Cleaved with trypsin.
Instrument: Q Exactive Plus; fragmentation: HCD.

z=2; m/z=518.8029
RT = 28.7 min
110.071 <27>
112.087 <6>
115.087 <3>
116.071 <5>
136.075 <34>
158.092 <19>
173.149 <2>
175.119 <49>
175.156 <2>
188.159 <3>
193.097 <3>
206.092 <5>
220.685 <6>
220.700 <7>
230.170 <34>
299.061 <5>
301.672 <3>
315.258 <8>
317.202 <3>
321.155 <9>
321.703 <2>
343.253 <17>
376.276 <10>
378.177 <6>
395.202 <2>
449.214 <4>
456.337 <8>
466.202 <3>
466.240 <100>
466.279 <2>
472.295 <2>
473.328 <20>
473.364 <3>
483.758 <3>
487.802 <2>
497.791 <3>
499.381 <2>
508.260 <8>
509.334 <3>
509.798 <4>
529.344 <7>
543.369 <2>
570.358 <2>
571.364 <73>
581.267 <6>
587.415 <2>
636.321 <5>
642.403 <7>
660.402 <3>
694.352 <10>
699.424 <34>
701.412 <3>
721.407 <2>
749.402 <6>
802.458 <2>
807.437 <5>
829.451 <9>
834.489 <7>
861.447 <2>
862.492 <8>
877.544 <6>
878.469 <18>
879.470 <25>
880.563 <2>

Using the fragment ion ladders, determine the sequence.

Precursor neutral mass is 1035.591 Da (m/z 518.8029, charge state 2+).

Beginning at water plus a proton (19.018), read the y ions from the C-terminus:
y1 175.119: +156.101 = R
y3 395.202: +220.083 = a gap that may be G + Y (this step gives no order)
y4 466.240: +71.038 = A
y5 581.267: +115.027 = D
y6 694.352: +113.085 = L/I
Last y ion to MH+: 342.25 = L/I with the terminal +229.16

b series read N-terminus first; origin at a proton (1.007):
b1 343.253: +342.246 = L/I with the terminal +229.16
b2 456.337: +113.084 = L/I
b3 571.364: +115.027 = D
b4 642.403: +71.039 = A
b5 699.424: +57.021 = G
b6 862.492: +163.068 = Y
From the last b ion to the whole peptide (MH+ - H2O): 156.10 = R

The matched sequence, [TMT6plex]-LLDAGYR, has a theoretical mass of 1035.592 Da. Caveat: nothing in these steps tells L from I.

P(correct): 99%
Ions assigned: {"112.087": "R-17 immonium", "136.075": "Y immonium", "158.092": "y1-17", "175.119": "y1", "230.170": "tag ion", "315.258": "a1", "321.155": "y2-17", "343.253": "b1", "378.177": "y3-17", "395.202": "y3", "449.214": "y4-17", "456.337": "b2", "466.240": "y4", "509.798": "prec-18^2", "543.369": "a3", "571.364": "b3", "581.267": "y5", "642.403": "b4", "694.352": "y6", "699.424": "b5", "834.489": "a6", "862.492": "b6"}